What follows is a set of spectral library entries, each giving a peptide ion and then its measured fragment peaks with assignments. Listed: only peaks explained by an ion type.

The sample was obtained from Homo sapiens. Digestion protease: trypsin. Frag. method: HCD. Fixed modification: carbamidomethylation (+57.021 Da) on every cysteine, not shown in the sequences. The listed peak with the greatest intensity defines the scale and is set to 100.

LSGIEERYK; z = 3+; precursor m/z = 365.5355
ion at 102.06, 4 imm E
ion at 117.07, 8 int(SG-CO)
ion at 129.10, 19 y1-H2O
ion at 130.09, 15 y1-NH3
ion at 136.08, 5 imm Y
ion at 143.12, 68 int(GI-CO)
ion at 145.06, 11 int(SG)
ion at 147.11, 19 y1
ion at 171.11, 12 int(GI)
ion at 173.13, 25 a2
ion at 183.11, 3 b2-H2O
ion at 201.12, 13 b2
ion at 215.14, 5 int(IE-CO)
ion at 230.15, 3 a3
ion at 240.14, 5 b3-H2O
ion at 243.13, 4 int(IE)
ion at 258.15, 10 b3
ion at 289.16, 2 y4-H2O^2
ion at 298.16, 2 y4^2
ion at 310.18, 5 y2
ion at 353.68, 12 y5-H2O^2
ion at 362.69, 9 y5^2
ion at 415.20, 7 int(EER)
ion at 419.23, 19 y6^2
ion at 447.74, 29 y7^2
ion at 466.28, 14 y3
ion at 482.25, 5 y8-H2O^2
ion at 491.26, 40 y8^2
ion at 577.31, 5 y4-H2O
ion at 578.30, 4 y4-NH3
ion at 595.32, 39 y4
ion at 706.36, 19 y5-H2O
ion at 724.37, 100 y5
ion at 837.45, 8 y6
ion at 894.47, 5 y7
Match probability: 99%